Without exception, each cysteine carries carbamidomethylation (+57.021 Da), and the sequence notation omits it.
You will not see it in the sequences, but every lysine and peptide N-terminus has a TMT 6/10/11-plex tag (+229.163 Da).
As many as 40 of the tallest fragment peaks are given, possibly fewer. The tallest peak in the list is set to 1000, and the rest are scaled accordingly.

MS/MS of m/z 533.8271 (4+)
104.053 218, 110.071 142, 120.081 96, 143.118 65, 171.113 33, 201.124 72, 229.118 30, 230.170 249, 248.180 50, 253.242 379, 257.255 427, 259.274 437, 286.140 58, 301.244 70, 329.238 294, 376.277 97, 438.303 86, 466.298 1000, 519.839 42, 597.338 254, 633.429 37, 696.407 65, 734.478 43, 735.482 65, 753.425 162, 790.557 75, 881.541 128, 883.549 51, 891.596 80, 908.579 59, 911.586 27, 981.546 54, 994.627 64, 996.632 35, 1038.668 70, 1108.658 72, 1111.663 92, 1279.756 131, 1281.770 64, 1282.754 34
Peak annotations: 376.277 -> y1; 790.557 -> y3; 891.596 -> y4; 1038.668 -> y5; 519.839 -> y5²⁺; 329.238 -> b1; 466.298 -> b2; 597.338 -> b3; 696.407 -> b4; 753.425 -> b5; 981.546 -> b7; 301.244 -> a1; 438.303 -> a2; 143.118 -> internal-GI-CO; 171.113 -> internal-GI; 201.124 -> internal-ID-CO; 229.118 -> internal-ID; 286.140 -> internal-GID; 104.053 -> imm. M; 110.071 -> imm. H; 120.081 -> imm. F; 230.170 -> intact tag
Rank 1: VHMVGIDIFTGKK
Probability correct: 99%
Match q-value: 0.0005 | Protein match: Translation initiation factor 5A (MGAL_10B070807, A0A8B6BUC5) | Protein positions: 59-71 | Residues the ladder does not order: I6-D7, G11-K12

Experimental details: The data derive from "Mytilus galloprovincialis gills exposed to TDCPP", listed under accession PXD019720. The sample was prepared from Mytilus galloprovincialis. Sample conditions: run type: fraction series; material: gills; mixed conditions: control, solvent control (acetone) and TDCPP 10 µg/L at 7 and 28 days; extract: high pH reversed-phase peptide fraction; fraction: fraction 8. Cleavage enzyme: trypsin. These spectra were measured on LTQ Orbitrap Elite.